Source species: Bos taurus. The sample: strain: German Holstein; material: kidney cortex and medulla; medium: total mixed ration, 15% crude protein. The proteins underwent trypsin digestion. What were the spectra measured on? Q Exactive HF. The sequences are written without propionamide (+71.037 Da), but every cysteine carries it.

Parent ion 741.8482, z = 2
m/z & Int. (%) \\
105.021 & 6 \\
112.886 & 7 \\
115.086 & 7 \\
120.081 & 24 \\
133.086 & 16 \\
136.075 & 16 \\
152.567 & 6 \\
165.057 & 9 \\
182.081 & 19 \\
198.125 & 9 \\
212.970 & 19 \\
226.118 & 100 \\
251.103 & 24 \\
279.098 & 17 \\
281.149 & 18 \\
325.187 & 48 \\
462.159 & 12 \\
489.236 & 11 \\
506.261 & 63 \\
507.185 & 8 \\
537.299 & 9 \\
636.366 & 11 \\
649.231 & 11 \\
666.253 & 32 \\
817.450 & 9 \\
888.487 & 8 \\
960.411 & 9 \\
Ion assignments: 136.075 = immonium Y, 182.081 = y1, 198.125 = int. PQ-CO, 226.118 = int. PQ, 251.103 = a2, 279.098 = b2, 281.149 = y2, 325.187 = int. PQV, 462.159 = b4-H2O, 489.236 = y4-NH3, 506.261 = y4, 649.231 = b5-NH3, 666.253 = b5, 817.450 = y7, 960.411 = b8-NH3
Shortlist:
1. DYSNWPTIPQVY	90%
Mods: none
Chemical formula: C70H95N15O21
Precursor error: -0.6 ppm
Matched intensity: 76%
Cleavages seen: 5 of 11
Protein: Glutaredoxin-related protein 5, mitochondrial (GLRX5, A6QLZ6)
Position in protein: 103-114
Organism: Bos taurus
Observed mass: 1481.682 Da
Cleavage: one end was not made by the enzyme
Order not fixed by the main ion series: D1-Y2, S3-W5, P6-I8, P9-Q10